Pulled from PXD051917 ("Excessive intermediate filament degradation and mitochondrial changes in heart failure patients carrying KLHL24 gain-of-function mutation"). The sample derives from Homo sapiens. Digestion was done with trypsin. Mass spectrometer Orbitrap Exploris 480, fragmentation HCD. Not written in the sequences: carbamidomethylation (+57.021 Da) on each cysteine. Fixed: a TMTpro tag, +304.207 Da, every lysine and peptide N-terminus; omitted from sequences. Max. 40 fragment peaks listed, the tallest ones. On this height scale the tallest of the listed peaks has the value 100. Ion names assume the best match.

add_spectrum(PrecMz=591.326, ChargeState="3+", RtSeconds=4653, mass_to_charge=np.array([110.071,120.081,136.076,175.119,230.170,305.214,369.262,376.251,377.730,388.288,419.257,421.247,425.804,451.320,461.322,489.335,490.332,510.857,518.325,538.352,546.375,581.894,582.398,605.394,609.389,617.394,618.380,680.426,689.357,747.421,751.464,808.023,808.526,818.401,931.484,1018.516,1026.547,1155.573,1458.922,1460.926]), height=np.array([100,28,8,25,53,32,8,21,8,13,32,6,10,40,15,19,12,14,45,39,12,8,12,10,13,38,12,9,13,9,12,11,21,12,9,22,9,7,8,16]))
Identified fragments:
y1 175.119
y6 689.357
y7 818.401
y8 931.484
y9 1018.516
y10 1155.573
b1 419.257
b2 518.325
b3 617.394
b4^2+ 377.730
b5^2+ 421.247
a2 490.332
imm. H 110.071
intact tag 305.214
Likeliest peptide: NVVHSLEASENIR (near certain)
Modifications: only the fixed ones
Calculated mass: 1770.9549 Da
Intensity explained: 46%
Source protein: Prolyl 4-hydroxylase subunit alpha-3 (P4HA3, Q7Z4N8)
Species: Homo sapiens
Measured neutral mass: 1770.956 Da
Order taken from the database: A8-I12